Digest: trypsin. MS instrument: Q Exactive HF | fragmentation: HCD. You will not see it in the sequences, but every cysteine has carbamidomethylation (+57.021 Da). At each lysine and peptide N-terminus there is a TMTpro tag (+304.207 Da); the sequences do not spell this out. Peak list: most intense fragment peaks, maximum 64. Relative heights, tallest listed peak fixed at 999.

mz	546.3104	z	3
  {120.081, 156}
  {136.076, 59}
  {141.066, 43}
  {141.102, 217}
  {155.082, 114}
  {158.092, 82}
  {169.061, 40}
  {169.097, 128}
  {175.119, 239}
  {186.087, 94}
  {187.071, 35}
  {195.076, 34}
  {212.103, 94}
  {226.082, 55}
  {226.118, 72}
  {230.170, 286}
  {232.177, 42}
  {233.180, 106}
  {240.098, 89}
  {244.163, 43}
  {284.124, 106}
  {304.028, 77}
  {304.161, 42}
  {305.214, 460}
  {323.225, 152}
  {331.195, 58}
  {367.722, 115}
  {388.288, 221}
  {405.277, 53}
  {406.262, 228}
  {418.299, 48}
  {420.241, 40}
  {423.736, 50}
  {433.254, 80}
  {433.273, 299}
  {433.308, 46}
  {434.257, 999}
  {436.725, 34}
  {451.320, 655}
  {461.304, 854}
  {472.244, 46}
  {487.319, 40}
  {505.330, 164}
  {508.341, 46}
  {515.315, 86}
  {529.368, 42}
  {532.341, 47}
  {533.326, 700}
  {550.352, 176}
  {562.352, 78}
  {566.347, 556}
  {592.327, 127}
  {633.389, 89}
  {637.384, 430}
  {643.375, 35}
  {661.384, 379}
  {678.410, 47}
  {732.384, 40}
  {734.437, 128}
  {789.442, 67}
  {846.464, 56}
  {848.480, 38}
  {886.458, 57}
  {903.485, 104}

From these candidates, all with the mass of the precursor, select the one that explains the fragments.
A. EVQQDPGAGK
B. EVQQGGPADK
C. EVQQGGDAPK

Selected: B, EVQQGGPADK. Matched b and y ions by option: 7 for A, 12 for B and 10 for C.

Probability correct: 99%
Matched peaks: 141.10 [PA-CO internal], 155.08 [GP internal], 158.09 [QG-CO internal], 169.10 [PA internal], 186.09 [QG internal], 187.07 [AD internal], 212.10 [GGP internal], 226.12 [GPA internal], 284.12 [PAD internal], 305.21 [intact tag], 367.72 [y4++], 406.26 [a1], 433.31 [y1-H2O], 434.26 [b1], 451.32 [y1], 505.33 [a2], 515.32 [b2-H2O], 533.33 [b2], 566.35 [y2], 633.39 [a3], 637.38 [y3], 643.38 [b3-H2O], 661.38 [b3], 734.44 [y4], 789.44 [b4], 846.46 [b5], 848.48 [y6], 886.46 [b6-NH3], 903.49 [b6]